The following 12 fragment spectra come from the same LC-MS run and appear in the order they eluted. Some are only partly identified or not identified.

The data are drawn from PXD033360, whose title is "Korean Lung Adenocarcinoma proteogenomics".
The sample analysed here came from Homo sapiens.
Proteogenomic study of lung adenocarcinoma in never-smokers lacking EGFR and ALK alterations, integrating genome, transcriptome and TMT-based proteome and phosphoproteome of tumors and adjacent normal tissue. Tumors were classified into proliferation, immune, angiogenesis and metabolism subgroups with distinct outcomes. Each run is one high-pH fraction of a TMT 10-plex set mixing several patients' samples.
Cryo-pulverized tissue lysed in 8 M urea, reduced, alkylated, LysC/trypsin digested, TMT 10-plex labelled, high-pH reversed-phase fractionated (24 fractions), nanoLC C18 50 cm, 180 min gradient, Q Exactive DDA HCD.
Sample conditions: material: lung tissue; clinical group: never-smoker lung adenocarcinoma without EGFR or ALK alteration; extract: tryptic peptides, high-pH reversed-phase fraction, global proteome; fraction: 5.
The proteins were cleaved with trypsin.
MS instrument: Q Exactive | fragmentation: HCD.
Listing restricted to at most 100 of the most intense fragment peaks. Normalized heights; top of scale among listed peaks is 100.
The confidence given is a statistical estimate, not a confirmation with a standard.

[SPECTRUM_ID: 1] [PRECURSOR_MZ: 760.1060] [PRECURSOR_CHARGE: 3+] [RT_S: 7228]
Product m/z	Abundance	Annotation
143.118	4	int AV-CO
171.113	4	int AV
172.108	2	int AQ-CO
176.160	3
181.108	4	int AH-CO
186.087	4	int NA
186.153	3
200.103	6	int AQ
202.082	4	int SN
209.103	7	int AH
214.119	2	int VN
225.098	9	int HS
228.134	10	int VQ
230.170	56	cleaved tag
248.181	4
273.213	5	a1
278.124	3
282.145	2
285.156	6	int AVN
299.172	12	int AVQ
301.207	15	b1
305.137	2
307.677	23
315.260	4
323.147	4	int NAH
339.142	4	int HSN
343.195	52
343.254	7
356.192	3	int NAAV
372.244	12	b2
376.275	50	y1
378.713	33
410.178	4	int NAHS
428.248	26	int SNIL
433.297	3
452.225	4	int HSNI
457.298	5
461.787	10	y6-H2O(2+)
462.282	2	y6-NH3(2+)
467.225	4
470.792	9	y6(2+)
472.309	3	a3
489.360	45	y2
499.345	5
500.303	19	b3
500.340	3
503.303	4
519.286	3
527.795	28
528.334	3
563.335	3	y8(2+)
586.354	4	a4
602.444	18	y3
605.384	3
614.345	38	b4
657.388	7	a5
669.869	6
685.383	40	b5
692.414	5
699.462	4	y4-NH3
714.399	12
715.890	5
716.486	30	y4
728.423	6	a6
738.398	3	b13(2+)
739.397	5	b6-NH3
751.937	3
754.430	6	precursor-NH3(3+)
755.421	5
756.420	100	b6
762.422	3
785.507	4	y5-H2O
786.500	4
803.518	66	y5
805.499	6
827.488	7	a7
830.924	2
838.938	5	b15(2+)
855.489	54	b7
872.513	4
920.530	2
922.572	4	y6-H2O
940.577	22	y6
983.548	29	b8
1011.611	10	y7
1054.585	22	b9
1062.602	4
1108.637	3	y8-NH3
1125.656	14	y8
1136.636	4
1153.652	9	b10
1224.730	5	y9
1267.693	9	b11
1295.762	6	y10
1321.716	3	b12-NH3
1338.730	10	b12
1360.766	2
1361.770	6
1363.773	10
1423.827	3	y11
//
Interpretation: (+229.16)-AAQNAAVQAVNAHSNILK(+229.16) (secure, 99%)

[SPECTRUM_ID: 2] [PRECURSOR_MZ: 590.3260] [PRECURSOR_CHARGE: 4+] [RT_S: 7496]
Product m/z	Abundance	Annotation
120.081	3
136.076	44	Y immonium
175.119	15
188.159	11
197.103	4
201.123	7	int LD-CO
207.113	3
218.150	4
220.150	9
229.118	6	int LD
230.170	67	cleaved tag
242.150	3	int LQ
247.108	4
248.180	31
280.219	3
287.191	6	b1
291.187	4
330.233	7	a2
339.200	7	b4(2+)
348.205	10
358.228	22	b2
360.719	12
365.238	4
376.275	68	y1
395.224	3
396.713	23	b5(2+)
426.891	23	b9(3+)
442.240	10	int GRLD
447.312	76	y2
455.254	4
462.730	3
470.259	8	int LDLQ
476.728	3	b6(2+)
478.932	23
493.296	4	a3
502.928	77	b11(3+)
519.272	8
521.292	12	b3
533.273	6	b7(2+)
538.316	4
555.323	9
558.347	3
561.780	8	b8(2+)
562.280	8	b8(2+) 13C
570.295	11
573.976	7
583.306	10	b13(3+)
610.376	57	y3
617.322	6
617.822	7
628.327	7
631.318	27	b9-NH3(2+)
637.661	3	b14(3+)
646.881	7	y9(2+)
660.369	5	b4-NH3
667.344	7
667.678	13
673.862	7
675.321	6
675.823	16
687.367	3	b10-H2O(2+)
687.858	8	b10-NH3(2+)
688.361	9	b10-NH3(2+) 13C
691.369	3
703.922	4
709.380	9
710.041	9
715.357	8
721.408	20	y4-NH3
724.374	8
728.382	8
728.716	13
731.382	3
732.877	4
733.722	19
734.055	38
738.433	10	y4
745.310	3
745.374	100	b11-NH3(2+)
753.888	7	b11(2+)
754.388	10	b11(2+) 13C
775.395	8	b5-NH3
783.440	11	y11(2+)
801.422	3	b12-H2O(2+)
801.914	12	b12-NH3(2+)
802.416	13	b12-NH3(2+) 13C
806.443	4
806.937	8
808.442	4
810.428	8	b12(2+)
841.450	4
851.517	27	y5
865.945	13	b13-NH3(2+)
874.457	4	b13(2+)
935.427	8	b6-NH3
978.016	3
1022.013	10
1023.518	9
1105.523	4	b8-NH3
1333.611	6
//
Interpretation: (+229.16)-GAYRDC(+57.02)LGRLDLQYAK(+229.16) isolated at M+1 (secure, 99%)

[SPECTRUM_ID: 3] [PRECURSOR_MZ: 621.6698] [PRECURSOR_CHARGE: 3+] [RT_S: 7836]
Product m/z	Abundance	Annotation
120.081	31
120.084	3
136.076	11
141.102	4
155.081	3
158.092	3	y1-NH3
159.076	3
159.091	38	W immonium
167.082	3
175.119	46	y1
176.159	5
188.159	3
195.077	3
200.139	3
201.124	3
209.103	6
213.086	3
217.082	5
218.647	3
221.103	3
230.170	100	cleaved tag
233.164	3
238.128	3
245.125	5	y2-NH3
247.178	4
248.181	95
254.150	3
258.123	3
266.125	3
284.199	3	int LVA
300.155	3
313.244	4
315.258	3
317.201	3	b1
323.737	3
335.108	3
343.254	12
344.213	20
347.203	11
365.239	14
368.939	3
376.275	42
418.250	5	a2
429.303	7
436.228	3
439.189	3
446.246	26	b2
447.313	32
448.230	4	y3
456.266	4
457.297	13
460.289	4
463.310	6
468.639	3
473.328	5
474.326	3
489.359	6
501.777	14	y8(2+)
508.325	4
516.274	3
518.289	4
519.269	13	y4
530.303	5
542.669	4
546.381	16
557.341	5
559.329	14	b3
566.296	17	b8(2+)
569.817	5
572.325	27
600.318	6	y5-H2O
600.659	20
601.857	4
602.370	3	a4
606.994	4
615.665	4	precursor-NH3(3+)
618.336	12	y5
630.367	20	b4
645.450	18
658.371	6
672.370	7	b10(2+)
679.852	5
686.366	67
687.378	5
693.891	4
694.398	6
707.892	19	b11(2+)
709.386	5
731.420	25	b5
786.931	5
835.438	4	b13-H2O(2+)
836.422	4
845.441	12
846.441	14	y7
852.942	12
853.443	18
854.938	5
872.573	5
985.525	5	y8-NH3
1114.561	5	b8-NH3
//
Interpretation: (+229.16)-SEIATERDLVAWSR isolated at M+1 (secure, 99%)

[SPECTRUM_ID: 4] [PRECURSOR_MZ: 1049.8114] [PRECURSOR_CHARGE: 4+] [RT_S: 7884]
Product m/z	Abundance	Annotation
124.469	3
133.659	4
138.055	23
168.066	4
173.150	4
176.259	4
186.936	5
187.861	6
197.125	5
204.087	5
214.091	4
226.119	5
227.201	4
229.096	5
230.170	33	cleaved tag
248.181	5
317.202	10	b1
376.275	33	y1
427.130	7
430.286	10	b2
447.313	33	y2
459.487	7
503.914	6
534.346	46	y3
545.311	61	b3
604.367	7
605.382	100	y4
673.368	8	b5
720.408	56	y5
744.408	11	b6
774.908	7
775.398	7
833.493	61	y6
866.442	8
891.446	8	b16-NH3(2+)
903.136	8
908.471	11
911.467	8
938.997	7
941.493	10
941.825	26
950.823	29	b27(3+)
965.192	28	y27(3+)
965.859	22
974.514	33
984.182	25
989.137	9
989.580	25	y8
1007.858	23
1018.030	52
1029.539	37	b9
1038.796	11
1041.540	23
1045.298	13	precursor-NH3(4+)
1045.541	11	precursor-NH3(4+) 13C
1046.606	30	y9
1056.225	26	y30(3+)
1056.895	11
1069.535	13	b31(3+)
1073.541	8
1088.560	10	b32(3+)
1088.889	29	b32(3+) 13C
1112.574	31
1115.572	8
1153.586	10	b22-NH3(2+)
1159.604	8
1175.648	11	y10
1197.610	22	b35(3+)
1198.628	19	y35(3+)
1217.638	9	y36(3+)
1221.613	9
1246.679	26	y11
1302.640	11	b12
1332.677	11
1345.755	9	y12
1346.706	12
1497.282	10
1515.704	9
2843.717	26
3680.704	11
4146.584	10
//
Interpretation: (+229.16)-SLDGAAAVDSADRSPRPTSAPAITQGQVAEGGVLDASAK(+229.16) isolated at M+1 (probable, 85%)

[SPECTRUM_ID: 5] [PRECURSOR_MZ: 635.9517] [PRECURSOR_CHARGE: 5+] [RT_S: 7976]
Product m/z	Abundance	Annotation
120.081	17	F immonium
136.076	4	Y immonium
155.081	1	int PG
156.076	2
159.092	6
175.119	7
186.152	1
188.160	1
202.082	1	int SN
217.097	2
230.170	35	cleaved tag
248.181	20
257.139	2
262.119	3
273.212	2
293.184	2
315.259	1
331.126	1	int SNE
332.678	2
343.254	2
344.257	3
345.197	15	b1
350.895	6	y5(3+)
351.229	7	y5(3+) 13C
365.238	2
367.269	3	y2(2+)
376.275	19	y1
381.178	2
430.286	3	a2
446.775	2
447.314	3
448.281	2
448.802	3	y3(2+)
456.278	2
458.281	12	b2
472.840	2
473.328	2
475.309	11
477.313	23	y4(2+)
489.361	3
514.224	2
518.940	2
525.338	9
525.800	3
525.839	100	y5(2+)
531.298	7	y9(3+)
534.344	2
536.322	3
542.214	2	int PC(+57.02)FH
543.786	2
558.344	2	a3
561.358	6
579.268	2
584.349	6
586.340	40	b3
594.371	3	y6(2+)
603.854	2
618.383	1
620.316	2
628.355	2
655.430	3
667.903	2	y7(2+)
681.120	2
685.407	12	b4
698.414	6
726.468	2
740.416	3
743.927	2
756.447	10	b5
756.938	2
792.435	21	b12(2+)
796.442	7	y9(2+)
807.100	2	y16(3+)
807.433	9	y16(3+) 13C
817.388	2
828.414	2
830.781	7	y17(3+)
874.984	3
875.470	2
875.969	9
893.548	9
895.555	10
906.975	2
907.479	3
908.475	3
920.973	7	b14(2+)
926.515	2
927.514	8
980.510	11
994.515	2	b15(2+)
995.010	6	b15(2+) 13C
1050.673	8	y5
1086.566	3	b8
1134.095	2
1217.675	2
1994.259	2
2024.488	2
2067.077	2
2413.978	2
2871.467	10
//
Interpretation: (+229.16)-DIQVASNEILRDPC(+57.02)FHPGYK(+229.16)K(+229.16) isolated at M+1 (secure, 99%)

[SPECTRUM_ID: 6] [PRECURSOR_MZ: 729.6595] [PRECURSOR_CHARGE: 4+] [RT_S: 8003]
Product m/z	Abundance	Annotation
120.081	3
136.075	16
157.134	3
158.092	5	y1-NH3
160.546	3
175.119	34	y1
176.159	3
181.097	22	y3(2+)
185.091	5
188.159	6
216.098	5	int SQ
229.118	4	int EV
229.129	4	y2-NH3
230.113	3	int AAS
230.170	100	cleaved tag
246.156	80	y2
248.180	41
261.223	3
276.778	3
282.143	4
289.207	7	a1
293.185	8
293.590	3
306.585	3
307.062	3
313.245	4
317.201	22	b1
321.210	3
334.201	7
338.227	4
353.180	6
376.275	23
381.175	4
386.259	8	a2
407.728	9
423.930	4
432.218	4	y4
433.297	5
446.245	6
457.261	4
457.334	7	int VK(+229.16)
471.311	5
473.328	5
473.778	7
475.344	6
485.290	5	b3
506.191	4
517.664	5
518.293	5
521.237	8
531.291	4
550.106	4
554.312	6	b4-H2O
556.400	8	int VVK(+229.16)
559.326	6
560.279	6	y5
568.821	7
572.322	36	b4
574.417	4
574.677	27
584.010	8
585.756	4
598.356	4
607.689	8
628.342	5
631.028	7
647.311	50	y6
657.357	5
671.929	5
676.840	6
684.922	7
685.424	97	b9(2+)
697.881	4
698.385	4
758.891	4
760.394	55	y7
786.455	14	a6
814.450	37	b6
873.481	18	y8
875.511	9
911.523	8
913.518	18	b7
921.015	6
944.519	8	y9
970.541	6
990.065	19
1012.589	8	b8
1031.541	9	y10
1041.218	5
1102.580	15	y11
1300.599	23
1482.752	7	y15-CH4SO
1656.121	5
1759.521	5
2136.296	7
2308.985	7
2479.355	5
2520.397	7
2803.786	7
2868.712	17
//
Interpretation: (+229.16)-SPASIEVVK(+229.16)PM(+15.99)EAASAILSQADAR (favoured, 80%) / (+229.16)-SPASIEVVK(+229.16)P(+15.99)MEAASAILSQADAR (outside chance, 5%)
Too few site-determining ions to place the modification firmly.

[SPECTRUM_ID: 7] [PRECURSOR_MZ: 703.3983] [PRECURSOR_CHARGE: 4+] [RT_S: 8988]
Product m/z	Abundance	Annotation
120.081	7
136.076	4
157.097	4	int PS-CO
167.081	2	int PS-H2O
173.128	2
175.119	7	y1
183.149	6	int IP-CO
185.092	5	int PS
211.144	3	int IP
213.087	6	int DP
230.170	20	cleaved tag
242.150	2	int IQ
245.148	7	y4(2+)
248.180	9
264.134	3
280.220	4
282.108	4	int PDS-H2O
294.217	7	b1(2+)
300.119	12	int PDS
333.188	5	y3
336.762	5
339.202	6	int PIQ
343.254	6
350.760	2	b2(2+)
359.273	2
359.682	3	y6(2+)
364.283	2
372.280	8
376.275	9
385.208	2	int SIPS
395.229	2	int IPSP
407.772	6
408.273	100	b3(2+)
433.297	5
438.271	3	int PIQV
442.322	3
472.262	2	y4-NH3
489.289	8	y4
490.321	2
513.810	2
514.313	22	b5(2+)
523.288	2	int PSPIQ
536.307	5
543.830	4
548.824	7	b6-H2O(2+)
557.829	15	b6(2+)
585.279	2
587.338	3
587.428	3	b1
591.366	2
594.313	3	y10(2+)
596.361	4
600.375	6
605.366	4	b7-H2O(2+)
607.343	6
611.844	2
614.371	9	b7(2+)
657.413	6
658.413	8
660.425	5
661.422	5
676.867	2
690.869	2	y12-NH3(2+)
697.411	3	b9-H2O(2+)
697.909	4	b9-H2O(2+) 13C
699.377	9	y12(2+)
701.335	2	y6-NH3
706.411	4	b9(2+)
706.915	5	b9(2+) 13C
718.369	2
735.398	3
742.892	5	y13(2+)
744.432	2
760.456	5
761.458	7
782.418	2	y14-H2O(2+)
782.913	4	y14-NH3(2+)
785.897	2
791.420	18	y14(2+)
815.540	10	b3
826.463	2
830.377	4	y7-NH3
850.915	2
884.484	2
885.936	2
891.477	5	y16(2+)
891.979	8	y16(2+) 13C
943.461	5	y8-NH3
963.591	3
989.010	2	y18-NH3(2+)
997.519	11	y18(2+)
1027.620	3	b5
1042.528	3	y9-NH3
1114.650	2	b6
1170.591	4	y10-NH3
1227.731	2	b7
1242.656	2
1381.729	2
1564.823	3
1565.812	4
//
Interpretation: (+229.16)-K(+229.16)LDPDSIPSPIQVIENDRASR isolated at M+2 (secure, 99%)

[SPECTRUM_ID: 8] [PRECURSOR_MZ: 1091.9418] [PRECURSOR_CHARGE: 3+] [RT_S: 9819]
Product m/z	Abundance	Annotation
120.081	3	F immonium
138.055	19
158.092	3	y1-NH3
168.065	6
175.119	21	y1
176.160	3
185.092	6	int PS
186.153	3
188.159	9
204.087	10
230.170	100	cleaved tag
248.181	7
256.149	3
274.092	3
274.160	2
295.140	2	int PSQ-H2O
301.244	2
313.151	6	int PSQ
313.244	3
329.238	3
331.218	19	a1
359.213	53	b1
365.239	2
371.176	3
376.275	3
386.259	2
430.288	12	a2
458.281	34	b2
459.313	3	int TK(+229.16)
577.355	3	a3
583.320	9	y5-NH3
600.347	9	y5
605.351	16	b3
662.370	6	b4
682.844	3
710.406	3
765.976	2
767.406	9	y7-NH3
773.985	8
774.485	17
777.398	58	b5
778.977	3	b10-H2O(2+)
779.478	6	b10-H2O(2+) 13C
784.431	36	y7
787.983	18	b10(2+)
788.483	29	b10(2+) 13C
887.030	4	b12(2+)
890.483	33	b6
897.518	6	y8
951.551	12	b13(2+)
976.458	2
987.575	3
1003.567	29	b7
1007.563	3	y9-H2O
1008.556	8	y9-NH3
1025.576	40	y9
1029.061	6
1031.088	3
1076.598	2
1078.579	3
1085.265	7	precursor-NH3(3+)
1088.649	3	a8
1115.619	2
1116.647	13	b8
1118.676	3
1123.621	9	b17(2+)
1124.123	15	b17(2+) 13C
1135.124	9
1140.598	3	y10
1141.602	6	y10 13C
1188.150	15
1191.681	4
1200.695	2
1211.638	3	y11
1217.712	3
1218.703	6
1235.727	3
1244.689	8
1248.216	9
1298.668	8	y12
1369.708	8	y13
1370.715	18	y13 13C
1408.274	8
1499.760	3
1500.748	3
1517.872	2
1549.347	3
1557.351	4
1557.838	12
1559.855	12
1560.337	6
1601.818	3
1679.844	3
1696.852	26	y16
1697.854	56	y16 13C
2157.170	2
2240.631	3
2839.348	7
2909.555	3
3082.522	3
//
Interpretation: (+229.16)-EVFGDLLLTK(+229.16)PTEASADQLPSPSQLR isolated at M+3 (secure, 99%)

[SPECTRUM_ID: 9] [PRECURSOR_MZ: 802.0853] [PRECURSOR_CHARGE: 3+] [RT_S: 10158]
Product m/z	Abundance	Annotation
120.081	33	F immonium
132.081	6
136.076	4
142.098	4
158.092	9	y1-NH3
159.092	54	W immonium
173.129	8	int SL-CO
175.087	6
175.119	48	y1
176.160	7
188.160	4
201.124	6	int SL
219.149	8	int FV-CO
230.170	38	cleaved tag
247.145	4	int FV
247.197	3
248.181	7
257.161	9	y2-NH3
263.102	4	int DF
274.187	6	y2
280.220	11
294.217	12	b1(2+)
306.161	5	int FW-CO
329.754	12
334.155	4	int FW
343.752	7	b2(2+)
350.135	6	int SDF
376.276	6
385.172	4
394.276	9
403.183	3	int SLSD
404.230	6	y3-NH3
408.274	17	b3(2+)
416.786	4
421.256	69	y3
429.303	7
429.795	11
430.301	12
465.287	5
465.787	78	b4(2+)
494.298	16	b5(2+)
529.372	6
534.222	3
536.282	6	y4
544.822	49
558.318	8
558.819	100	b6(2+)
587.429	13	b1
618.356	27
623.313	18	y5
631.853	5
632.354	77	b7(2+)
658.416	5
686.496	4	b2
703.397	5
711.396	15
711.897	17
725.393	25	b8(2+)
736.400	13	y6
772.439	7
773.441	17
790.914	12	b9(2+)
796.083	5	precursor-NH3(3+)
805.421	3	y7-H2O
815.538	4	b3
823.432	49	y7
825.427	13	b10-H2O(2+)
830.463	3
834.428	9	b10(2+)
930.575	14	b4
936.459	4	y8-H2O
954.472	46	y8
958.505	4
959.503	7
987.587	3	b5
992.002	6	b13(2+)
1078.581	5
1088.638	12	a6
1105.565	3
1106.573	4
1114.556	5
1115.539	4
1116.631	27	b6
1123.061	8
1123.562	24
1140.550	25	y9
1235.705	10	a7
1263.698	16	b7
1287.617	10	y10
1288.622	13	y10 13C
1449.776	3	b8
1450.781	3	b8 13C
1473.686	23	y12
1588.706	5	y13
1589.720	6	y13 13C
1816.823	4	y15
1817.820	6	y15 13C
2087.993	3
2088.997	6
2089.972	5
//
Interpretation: (+229.16)-K(+229.16)VEDGEFWMSLSDFVR isolated at M+1 (secure, 99%)

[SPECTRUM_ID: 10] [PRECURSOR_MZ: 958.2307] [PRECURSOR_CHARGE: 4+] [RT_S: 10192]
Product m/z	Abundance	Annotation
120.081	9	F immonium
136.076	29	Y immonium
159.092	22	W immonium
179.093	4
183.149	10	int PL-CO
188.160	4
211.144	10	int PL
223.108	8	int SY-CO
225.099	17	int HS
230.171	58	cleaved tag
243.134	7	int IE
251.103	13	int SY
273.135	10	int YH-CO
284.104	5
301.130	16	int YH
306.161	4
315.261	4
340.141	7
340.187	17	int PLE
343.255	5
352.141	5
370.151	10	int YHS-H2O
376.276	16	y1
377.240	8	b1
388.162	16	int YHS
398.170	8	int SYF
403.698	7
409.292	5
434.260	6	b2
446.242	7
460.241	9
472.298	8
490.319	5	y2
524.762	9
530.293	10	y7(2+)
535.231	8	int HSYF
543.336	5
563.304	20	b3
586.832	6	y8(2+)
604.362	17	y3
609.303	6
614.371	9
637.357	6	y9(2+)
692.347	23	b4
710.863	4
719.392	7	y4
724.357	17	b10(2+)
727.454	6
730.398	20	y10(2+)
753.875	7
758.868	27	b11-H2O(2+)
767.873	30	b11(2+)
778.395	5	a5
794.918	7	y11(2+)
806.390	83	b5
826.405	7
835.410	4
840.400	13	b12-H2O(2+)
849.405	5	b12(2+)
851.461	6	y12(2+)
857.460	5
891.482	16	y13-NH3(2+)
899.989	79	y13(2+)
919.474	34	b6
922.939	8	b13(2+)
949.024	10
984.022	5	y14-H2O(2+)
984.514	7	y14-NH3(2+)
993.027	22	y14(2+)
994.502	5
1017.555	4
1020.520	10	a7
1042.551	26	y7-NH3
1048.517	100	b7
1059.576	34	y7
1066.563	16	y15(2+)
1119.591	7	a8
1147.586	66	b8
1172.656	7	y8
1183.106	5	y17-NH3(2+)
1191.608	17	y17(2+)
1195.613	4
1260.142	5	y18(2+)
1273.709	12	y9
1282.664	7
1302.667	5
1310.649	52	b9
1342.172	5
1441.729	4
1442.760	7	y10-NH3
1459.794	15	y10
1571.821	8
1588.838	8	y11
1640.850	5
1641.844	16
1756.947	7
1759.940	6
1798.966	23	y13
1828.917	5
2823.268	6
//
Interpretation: (+229.16)-FGEENIEVYHSYFWPLEWTIPSRDNNK(+229.16) isolated at M+1 (secure, 99%)

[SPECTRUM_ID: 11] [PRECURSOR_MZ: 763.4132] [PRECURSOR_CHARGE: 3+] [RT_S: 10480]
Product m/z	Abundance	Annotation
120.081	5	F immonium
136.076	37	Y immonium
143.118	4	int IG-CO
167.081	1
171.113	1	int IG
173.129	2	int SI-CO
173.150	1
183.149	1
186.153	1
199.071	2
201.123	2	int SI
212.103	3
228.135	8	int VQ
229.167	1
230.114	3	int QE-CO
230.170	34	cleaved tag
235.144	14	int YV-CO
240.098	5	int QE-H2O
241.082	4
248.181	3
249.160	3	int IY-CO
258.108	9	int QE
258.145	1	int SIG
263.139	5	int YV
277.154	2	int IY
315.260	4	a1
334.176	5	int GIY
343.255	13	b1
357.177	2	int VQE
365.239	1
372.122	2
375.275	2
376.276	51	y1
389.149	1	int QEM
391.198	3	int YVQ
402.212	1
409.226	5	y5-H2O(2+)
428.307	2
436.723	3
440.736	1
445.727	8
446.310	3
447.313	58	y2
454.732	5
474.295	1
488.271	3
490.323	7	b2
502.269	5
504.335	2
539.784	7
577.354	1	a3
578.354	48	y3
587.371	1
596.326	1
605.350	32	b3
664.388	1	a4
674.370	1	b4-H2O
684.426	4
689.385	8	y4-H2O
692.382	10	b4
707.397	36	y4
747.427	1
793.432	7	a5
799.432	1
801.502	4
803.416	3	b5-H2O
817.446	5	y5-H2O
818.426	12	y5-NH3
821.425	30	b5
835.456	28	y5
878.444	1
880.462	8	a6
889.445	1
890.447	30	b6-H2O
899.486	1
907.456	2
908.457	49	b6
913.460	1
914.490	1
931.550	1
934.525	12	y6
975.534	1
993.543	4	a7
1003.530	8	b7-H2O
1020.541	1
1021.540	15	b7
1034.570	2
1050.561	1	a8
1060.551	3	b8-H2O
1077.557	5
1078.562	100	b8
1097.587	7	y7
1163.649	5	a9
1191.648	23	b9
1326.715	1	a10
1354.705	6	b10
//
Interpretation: (+229.16)-LFDSESIGIYVQEMAK(+229.16) (secure, 99%)

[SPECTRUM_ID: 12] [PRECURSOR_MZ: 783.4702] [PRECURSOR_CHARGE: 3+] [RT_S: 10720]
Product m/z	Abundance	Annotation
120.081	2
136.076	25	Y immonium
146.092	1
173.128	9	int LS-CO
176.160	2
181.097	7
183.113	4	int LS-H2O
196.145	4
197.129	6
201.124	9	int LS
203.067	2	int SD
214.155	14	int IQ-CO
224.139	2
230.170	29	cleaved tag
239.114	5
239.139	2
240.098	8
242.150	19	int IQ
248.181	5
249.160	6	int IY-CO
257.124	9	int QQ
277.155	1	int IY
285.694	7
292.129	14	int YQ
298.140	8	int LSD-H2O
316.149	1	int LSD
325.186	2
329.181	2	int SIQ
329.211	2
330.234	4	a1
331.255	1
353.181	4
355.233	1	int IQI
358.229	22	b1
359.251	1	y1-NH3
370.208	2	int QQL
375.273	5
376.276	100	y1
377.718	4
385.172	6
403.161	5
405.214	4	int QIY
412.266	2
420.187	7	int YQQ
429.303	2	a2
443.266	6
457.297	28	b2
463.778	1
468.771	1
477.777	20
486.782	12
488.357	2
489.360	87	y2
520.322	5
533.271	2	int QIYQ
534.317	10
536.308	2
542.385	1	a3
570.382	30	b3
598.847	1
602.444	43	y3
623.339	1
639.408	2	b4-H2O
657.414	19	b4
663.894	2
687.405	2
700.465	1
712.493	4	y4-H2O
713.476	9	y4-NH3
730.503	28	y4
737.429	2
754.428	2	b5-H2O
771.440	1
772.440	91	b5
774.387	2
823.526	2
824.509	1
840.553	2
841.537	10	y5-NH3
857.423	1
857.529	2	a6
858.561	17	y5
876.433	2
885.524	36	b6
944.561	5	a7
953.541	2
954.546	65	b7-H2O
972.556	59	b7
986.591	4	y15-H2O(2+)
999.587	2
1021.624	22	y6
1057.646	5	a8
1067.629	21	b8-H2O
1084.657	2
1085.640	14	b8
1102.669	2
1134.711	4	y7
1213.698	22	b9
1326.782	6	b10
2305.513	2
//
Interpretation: (+229.16)-QVLSDLSIQIYQQLIK(+229.16) isolated at M+1 (secure, 99%)